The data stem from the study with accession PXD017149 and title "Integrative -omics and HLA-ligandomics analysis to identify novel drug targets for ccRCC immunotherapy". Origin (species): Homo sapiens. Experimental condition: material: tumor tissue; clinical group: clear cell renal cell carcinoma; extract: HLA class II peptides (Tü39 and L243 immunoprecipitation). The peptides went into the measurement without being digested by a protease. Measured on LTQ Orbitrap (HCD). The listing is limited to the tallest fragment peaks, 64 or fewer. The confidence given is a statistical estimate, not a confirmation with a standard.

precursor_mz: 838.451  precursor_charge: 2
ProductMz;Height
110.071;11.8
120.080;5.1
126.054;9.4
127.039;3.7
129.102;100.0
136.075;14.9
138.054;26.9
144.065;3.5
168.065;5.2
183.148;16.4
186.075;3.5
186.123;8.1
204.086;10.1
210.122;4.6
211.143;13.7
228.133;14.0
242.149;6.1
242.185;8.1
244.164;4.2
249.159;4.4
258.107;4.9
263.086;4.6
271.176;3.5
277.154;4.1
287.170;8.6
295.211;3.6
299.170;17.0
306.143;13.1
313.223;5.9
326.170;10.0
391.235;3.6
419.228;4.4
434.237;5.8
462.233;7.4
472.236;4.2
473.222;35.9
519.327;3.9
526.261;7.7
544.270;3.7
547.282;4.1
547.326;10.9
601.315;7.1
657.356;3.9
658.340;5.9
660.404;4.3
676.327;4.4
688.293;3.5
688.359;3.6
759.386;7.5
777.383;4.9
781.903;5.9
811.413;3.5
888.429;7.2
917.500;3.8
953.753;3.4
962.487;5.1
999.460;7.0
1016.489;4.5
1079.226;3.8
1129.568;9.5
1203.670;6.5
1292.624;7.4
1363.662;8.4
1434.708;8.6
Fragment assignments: immonium Y 136.075; b2 242.185; y2 263.086; internal KAA 271.176; internal TGK 287.170; b3-H2O 295.211; internal AAY 306.143; b3 313.223; internal PLD 326.170; internal AAYL 419.228; internal KAAY 434.237; internal LQET 472.236; y4 473.222; a5 519.327; b5 547.326; y5 601.315; y6 658.340; b6 660.404; y7 759.386; y14^2 781.903; y8 888.429; b8 917.500; y9-NH3 999.460; y9 1016.489; y10 1129.568; b11 1203.670; y11 1292.624; y12 1363.662; y13 1434.708
Candidate sequences:
* IKAAYLQETGKPLDE: 99%
Modified residues: none
Formula: C75H122N18O25
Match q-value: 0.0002
Observed mass: 1674.887 Da